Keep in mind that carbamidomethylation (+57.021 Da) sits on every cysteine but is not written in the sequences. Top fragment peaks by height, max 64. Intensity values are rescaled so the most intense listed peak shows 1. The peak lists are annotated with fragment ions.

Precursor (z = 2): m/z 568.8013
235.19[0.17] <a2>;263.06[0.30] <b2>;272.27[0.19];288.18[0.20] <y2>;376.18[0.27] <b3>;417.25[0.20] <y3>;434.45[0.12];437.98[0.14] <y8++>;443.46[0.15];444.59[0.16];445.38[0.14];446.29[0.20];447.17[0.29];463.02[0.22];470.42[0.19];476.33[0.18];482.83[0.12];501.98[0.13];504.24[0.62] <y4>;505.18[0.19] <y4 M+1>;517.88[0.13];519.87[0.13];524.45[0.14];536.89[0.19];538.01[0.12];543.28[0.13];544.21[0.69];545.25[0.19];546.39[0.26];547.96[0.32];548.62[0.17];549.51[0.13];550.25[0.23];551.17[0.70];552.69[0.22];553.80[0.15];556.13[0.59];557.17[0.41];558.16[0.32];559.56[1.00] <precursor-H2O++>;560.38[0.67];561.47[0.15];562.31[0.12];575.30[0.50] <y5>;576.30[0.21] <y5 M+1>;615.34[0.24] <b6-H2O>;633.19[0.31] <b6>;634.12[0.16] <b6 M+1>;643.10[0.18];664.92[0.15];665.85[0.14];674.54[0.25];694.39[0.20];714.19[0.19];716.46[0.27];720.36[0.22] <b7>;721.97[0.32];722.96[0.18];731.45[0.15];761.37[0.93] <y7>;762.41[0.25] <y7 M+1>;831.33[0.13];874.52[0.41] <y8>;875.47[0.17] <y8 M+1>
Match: DFISVASELR (confidence 99%)

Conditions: The material is from Ceratopteris richardii. Recorded for this sample: run type: fraction series; material: frond extract; extract: native extract, size exclusion chromatography. Digestion: trypsin. Source instrument: Orbitrap Fusion. Fragment tolerance: 0.5 m/z.